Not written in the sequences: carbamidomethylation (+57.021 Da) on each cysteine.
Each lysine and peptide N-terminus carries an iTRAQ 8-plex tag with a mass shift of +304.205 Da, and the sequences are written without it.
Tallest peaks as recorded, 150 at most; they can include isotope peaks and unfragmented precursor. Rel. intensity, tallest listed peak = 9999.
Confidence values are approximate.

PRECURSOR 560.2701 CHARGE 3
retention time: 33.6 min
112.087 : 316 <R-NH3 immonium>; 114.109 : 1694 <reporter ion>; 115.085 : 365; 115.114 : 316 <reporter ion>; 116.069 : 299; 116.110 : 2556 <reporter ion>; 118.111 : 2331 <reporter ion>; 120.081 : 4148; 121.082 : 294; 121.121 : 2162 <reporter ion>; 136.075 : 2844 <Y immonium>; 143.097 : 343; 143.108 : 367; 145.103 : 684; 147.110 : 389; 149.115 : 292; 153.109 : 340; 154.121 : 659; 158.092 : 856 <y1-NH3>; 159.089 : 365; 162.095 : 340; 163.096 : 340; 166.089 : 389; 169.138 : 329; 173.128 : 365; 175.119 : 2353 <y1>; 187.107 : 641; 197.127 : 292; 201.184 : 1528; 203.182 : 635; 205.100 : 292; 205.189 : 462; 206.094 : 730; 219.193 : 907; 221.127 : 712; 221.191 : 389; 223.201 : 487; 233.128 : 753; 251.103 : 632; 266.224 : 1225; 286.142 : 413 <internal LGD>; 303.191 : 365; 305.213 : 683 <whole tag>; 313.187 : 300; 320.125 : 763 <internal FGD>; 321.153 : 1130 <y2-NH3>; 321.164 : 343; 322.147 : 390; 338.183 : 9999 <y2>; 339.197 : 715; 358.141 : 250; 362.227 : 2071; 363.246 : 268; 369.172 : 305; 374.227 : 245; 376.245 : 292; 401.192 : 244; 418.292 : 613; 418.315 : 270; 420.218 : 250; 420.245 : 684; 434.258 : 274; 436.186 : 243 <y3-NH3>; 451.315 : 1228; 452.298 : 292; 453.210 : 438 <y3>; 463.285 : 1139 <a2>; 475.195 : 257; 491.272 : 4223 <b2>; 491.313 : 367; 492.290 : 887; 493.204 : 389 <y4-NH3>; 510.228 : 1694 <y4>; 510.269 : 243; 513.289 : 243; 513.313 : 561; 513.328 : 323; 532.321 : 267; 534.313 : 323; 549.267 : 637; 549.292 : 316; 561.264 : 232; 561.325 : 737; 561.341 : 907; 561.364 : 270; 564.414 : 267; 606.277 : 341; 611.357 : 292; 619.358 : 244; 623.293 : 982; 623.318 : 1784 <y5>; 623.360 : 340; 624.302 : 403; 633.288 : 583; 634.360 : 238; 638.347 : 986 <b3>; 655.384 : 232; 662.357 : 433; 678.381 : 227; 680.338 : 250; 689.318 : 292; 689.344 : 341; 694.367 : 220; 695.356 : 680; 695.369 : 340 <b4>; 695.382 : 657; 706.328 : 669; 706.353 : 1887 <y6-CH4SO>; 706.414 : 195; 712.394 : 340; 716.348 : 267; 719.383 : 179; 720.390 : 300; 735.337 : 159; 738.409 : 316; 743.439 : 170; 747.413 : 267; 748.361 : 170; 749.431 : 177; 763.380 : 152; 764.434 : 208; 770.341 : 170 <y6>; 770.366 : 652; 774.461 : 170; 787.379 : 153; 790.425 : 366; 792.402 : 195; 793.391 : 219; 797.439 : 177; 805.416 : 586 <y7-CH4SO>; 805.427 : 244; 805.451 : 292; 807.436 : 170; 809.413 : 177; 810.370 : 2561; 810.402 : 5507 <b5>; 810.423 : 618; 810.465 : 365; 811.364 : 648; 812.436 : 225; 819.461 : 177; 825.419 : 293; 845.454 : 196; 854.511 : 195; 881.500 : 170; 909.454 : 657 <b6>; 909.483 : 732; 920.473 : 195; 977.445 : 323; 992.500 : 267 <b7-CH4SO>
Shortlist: {"GEFGDVM[Oxidation]LGDYR": "99%"}
Chemical formula: C66[13C]7H111N18[15N]O24S
Precursor mass error: -5.4 ppm
Intensity explained: 47%
Cleavages seen: 10 of 11
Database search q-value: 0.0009
Taxon: Felis catus
Observed mass: 1677.788 Da
Residues the ladder does not order: G1-E2

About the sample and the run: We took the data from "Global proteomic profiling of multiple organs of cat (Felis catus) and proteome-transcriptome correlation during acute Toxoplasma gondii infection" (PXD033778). Origin (species): Felis catus. The sample: time: 7 days post-infection. Digestion was done with trypsin. Instrument of acquisition: TripleTOF 5600.